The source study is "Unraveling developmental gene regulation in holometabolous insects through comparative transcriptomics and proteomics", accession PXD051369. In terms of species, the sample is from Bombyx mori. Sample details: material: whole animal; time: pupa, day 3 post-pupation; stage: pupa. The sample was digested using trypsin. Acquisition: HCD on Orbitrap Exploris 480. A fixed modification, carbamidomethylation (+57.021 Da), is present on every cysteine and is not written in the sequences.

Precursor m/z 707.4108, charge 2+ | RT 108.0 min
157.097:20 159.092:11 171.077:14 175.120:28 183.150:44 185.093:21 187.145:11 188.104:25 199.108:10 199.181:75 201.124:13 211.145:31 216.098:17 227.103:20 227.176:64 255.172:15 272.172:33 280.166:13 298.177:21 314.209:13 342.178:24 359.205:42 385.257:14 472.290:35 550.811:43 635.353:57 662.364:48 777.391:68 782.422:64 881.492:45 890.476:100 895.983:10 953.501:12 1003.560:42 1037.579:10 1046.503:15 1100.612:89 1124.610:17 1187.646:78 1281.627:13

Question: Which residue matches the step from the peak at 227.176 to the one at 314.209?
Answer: Taking the difference yields 87.033, in agreement with serine (S), residue mass 87.032.

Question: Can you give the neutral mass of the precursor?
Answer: 1412.807 Da, which is the difference m/z − 1.00728 multiplied by 2.

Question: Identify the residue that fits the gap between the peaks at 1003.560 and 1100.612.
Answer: The distance between the peaks is 97.052, which fits the residue mass of proline (P), 97.053.

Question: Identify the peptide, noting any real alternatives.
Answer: ILSPLLDNYLPR
Probability: 99%

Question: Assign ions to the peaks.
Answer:
175.120	y1
272.172	y2
385.257	y3
662.364	y5
777.391	y6
890.476	y7
1003.560	y8
1100.612	y9
550.811	y9^2
1187.646	y10
227.176	b2
314.209	b3
199.181	a2
157.097	int SP-CO
183.150	int PL-CO
185.093	int SP
201.124	int LS
211.145	int PL
280.166	int LSP-H2O
298.177	int LSP